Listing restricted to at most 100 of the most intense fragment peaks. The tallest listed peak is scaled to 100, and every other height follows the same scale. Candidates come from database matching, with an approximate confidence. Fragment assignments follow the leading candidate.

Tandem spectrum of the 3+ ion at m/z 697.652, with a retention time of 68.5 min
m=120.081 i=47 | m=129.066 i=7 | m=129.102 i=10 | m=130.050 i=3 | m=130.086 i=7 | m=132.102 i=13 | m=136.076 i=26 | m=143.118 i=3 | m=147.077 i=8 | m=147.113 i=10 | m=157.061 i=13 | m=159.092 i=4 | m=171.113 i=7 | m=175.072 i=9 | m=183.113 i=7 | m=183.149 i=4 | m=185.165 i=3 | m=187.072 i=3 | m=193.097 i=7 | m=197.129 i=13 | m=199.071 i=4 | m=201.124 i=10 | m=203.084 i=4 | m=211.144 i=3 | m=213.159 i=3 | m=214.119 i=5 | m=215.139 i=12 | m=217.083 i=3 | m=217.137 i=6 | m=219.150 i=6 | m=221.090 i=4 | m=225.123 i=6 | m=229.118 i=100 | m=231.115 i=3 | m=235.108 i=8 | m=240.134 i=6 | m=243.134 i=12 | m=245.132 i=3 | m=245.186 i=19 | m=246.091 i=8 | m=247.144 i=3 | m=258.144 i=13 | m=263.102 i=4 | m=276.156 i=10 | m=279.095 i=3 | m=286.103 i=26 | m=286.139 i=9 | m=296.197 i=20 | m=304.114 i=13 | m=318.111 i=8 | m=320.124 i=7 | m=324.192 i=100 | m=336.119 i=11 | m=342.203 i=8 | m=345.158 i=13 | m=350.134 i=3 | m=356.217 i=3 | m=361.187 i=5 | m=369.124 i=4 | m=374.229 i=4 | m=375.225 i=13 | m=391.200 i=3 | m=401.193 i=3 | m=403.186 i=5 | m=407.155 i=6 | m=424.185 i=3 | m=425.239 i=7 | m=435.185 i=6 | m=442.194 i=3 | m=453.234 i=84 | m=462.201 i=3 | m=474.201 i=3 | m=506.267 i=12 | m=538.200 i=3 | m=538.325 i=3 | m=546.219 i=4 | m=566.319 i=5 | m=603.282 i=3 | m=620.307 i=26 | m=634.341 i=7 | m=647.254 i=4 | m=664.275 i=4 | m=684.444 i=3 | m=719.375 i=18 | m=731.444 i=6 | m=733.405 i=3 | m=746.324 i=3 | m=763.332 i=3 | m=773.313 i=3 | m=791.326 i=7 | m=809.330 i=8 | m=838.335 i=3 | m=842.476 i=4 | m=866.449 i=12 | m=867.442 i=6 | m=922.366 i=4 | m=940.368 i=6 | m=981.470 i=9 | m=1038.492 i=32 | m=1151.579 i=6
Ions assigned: {"147.113": "y1 +K", "276.156": "y2 +E", "375.225": "y3 +V", "506.267": "y4 +M", "620.307": "y5 +N", "719.375": "y6 +V", "866.449": "y7 +F", "981.470": "y8 +D", "1038.492": "y9 +G", "1151.579": "y10 +L", "175.072": "b2 +SS", "304.114": "b3 +E", "403.186": "b4 +V", "809.330": "b8", "940.368": "b9 +M", "129.102": "y1-18", "130.086": "y1-17", "258.144": "y2-18", "603.282": "y5-17", "157.061": "b2-18", "286.103": "b3-18", "442.194": "b5-18", "791.326": "b8-18", "922.366": "b9-18", "147.077": "a2", "286.139": "internal EVG", "318.111": "internal DAM", "320.124": "internal GDF", "336.119": "internal GYD", "345.158": "internal VNM", "350.134": "internal YDA", "361.187": "internal FVN", "407.155": "internal GYDA", "435.185": "internal VGYD", "474.201": "internal NMVE", "120.081": "immonium F", "136.076": "immonium Y"}
Best hit: SSEVGYDAMLGDFVNMVEK
Match confidence: secure
Backbone bonds with an ion: 14 of 18; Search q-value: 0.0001; Organism: Mus musculus; Precursor neutral mass: 2089.934 Da; Specificity: one end was not made by the enzyme; Order not shown by the fragments: G5-A8

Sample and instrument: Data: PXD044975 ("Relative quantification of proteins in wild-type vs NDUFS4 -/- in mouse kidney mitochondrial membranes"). Species of origin: Mus musculus. Sample conditions: material: kidney mitochondrial membranes; genotype: Ndufs4 knockout (-/-); health: Leigh syndrome model; time: age 4-5 weeks. Peptides were produced with trypsin as the protease. Acquired on Q Exactive HF with HCD.